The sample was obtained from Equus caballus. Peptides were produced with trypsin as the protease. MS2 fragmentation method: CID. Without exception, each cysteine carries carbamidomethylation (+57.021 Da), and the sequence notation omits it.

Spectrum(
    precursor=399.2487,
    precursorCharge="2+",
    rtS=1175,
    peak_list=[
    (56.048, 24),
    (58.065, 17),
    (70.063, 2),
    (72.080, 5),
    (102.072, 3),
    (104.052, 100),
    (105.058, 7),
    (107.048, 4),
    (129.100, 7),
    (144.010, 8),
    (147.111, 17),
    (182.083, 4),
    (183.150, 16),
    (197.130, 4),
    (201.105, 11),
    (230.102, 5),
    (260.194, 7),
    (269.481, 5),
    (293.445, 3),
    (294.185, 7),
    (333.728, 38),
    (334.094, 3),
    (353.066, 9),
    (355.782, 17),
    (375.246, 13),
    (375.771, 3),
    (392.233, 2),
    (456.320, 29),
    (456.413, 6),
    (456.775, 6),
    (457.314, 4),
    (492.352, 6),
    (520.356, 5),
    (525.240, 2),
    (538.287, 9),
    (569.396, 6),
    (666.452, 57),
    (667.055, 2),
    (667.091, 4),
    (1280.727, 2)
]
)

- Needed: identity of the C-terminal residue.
  It is lysine (K).

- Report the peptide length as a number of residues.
  7 residues long.

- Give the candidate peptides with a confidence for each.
  MPIPVIK
Certainty: 0.98

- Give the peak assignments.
  immonium M	104.052
y6	666.452
y6++	333.728
y4	456.320
y1	147.111
a2	201.105
y1-H2O	129.100
y2	260.194
y5	569.396
immonium V	72.080
immonium P	70.063

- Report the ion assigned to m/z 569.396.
  Peak m/z 569.396 -> y5: the last 5 residues (IPVIK), charge 1+.

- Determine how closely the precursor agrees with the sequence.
  That is an error of -6.6 ppm, since the calculated m/z is 399.2513.

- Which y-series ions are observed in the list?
  y1, y2, y4, y5 and y6.

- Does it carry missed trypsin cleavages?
  Count: 0.